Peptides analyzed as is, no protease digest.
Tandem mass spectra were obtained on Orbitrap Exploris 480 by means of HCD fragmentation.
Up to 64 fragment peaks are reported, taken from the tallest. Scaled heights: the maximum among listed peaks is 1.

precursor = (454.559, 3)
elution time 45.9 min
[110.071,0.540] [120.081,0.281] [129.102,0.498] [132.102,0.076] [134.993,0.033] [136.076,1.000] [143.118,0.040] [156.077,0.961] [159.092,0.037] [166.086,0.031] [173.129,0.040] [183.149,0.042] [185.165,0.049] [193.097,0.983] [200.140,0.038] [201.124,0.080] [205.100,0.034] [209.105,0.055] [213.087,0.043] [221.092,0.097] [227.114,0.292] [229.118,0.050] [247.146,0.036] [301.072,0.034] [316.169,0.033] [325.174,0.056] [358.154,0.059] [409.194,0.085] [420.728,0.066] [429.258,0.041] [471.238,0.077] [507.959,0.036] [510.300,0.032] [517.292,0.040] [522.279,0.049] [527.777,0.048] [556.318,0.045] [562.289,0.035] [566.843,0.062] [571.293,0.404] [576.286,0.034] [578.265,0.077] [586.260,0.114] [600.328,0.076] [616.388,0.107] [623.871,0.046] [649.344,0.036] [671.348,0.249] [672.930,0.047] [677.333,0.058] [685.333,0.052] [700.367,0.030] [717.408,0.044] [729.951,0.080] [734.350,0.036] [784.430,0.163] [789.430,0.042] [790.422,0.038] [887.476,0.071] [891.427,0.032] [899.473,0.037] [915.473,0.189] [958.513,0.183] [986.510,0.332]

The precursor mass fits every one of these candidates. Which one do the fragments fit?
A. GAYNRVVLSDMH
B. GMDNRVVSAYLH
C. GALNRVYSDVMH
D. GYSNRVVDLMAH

The answer is D. b and y ions matched in the spectrum: 1 for A, 1 for B, 1 for C and 12 for D.

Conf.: 0.99
Fragment assignments: 110.071 = imm. H; 136.076 = imm. Y; 156.077 = y1+; 193.097 = a2+; 201.124 = internal DL-CO; 209.105 = y2-H2O+; 221.092 = b2+; 227.114 = y2+; 229.118 = internal DL; 316.169 = internal LMA; 358.154 = y3+; 471.238 = y4+; 527.777 = y9++; 562.289 = y10-H2O++; 571.293 = y10++; 578.265 = b5+; 586.260 = y5+; 649.344 = a6+; 677.333 = b6+; 685.333 = y6+; 891.427 = b8+; 986.510 = b9-H2O+